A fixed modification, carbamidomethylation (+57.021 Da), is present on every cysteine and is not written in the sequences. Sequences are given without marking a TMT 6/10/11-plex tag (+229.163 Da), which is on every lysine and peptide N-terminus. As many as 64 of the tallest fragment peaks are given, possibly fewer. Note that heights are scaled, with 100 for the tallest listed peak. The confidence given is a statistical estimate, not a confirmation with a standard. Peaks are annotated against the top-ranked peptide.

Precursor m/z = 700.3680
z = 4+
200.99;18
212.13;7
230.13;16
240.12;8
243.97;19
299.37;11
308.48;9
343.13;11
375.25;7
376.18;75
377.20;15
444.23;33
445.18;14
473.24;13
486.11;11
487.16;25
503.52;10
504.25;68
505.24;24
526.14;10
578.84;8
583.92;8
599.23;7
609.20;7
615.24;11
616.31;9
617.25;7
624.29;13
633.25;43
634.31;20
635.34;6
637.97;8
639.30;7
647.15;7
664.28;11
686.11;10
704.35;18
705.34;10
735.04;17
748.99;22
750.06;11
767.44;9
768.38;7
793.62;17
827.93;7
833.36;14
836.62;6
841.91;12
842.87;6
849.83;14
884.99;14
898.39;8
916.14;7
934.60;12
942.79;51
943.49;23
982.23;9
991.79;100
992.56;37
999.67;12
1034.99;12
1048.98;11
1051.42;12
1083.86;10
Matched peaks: {"376.18": "y1 +K", "504.25": "y2 +Q", "633.25": "y3 +E", "704.35": "y4 +A", "343.13": "b1 +L", "444.23": "b2 +T", "767.44": "b5 +PPE", "748.99": "b11^2", "841.91": "b12^2 +W", "898.39": "b13^2 +L", "991.79": "b15^2 +AD", "1051.42": "b8-H3PO4", "884.99": "b14-H3PO4^2", "942.79": "b15-H3PO4^2", "1034.99": "b17-H3PO4^2", "377.20": "y1 isotope", "505.24": "y2 isotope", "634.31": "y3 isotope", "705.34": "y4 isotope"}
Putative IDs:
1. LTPPESQS(+79.97)PLHWLADLAEQK (prob. 75%)
2. LTPPES(+79.97)QSPLHWLADLAEQK (prob. 20%)
Protein match: Probable JmjC domain-containing histone demethylation protein 2C (JMJD1C, Q15652)
Position in protein: 2000-2019
Neutral mass: 2797.443 Da

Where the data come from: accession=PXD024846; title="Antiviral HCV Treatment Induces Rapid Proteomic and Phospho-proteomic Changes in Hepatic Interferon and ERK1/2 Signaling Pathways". The sample derives from Homo sapiens. Sample conditions: material: liver biopsy; clinical group: chronic hepatitis C virus infection; treatment: before and after direct-acting antiviral therapy mixed in TMT plex. Data acquired on Orbitrap Fusion. Low-resolution MS/MS; allow 0.5 m/z on fragment masses.